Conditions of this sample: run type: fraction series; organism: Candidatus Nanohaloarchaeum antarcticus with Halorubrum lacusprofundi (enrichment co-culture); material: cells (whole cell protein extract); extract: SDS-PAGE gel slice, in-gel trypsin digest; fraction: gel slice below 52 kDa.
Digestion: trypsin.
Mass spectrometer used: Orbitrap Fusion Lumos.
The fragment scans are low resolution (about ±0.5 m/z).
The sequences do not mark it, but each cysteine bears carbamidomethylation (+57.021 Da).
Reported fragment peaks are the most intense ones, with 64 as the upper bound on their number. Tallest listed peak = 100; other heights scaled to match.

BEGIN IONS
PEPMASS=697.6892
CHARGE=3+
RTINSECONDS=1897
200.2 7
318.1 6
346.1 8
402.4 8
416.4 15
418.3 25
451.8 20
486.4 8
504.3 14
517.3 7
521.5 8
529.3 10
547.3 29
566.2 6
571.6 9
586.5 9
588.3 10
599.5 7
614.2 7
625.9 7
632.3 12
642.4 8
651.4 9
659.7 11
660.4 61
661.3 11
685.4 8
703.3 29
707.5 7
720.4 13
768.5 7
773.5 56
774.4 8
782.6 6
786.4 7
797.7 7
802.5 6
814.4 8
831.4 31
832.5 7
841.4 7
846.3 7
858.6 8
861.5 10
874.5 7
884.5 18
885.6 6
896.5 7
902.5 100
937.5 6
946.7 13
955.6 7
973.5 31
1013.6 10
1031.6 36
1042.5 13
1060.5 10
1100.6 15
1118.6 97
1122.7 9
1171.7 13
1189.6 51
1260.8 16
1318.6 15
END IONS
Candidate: KAPGYADQAASEELLETGIK
Match probability: 99%
PTMs: none; Chemical formula: C91H147N23O33; Monoisotopic mass: 2090.0532 Da; Precursor mass error: -3.5 ppm; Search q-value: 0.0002; Precursor neutral mass: 2090.046 Da
Assigned peaks: 200.2 = b2, 416.4 = b8(2+), 418.3 = y4, 451.8 = b9(2+) or y8(2+), 517.3 = b5, 529.3 = y5-18, 547.3 = y5, 586.5 = b12-18(2+) or y11-18(2+), 588.3 = b6, 642.4 = y6-18, 659.7 = b13(2+), 660.4 = y6, 661.3 = y6 iso1, 685.4 = b7-18, 703.3 = b7, 707.5 = b14-18(2+), 773.5 = y7, 774.4 = y7 iso1, 814.4 = b8-17, 831.4 = b8, 832.5 = b8 iso1, 874.5 = a9, 884.5 = b9-18, 885.6 = b9-18 iso1, 902.5 = y8, 937.5 = y18-18(2+), 946.7 = y18(2+), 973.5 = b10, 1013.6 = y9-18, 1031.6 = y9, 1042.5 = b11-18, 1060.5 = b11, 1100.6 = y10-18, 1118.6 = y10, 1171.7 = y11-18 or b12-18, 1189.6 = y11 or b12, 1260.8 = y12, 1318.6 = b13